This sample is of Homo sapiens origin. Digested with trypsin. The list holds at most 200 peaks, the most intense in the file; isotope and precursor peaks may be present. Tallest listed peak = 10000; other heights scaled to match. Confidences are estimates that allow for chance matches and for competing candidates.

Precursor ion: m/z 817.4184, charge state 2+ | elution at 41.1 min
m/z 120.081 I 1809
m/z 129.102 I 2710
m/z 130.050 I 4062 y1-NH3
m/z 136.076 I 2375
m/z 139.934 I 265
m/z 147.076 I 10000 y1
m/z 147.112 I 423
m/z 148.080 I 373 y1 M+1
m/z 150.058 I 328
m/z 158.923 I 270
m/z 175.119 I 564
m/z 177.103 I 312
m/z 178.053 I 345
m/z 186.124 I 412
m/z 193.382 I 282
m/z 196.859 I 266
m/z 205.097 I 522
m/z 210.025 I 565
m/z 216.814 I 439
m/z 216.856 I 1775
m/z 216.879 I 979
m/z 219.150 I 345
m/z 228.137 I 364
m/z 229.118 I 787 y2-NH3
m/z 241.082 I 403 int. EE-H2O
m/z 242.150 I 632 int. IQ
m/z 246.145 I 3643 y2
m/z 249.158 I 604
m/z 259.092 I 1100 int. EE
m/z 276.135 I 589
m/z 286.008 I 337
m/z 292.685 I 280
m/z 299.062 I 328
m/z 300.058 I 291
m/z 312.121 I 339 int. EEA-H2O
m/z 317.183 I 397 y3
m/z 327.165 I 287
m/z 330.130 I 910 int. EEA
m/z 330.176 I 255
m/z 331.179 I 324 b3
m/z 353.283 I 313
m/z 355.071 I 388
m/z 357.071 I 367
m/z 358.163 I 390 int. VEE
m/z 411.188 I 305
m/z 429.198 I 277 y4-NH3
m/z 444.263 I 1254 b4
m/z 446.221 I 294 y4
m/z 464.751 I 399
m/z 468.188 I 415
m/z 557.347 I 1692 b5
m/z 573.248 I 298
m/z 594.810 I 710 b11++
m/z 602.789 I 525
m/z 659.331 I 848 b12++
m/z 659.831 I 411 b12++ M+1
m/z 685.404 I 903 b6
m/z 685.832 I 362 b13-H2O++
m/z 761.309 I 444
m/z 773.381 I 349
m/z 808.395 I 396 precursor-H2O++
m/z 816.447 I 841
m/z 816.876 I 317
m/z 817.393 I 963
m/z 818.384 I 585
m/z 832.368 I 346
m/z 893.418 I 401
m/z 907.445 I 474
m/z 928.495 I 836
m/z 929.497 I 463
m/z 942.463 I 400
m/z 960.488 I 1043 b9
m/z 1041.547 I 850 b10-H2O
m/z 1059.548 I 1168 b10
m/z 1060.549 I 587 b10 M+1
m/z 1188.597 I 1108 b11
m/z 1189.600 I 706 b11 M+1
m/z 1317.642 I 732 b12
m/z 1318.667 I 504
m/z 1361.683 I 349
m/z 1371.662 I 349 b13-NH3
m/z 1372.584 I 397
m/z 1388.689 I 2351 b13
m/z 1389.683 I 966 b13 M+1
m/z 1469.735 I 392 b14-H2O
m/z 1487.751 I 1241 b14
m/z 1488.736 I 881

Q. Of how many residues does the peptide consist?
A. A total of 15 residues.

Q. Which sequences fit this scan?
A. KMALIQMGSVEEAVQ
Certainty: 99%

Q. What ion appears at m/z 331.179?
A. The ion at m/z 331.179 is b3, corresponding to the first 3 residues (KMA), charge 1+.

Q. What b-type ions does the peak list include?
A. b3, b4, b5, b6, b9, b10, b11, b12, b13 and b14.

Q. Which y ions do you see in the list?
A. y1, y2, y3 and y4.

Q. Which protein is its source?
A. Polypyrimidine tract-binding protein 1 (PTBP1, P26599), residues 518 to 532.